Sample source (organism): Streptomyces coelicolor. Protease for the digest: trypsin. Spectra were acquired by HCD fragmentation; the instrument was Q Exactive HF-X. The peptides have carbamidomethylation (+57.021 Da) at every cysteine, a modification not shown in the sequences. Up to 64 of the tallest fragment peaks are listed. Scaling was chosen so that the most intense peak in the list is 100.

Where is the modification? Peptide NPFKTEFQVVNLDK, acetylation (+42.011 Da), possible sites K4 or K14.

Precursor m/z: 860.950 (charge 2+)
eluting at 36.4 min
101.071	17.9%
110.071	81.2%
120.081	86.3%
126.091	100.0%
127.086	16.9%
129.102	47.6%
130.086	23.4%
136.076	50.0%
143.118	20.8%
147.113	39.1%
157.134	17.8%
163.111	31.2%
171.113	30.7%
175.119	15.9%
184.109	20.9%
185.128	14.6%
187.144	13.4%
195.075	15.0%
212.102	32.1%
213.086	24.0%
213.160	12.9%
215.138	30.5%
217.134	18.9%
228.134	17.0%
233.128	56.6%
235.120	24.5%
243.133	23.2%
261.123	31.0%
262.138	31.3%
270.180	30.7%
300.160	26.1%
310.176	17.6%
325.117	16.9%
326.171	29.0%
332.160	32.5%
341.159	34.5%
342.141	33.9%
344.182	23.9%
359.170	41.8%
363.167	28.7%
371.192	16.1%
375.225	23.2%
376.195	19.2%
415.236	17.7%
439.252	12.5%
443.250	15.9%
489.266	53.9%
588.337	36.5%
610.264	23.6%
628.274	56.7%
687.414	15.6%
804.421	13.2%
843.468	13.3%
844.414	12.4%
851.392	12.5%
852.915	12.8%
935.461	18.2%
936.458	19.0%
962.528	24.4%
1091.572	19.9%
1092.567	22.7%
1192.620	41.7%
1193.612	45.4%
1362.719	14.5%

The site is K4, and the peptide is written NPFK[Acetyl]TEFQVVNLDK. The ion evidence from y1 at 147.113, y4 at 489.266 and y10 at 1192.620 matches a modified K4 and not a modification on K14.

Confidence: very strong, 99%
Labelled peaks: 101.07 [Q immonium], 120.08 [F immonium], 126.09 [K(ac)-NH3 immonium], 129.10 [y1-H2O], 130.09 [y1-NH3], 143.12 [K(ac) immonium], 147.11 [y1], 184.11 [a2], 195.08 [b2-NH3], 212.10 [b2], 262.14 [y2], 341.16 [b3-H2O], 342.14 [b3-NH3], 359.17 [b3], 375.23 [y3], 415.24 [PFK[Acetyl] internal], 489.27 [y4], 588.34 [y5], 962.53 [y8], 1091.57 [y9], 1092.57 [y9 isotope], 1192.62 [y10], 1362.72 [y11]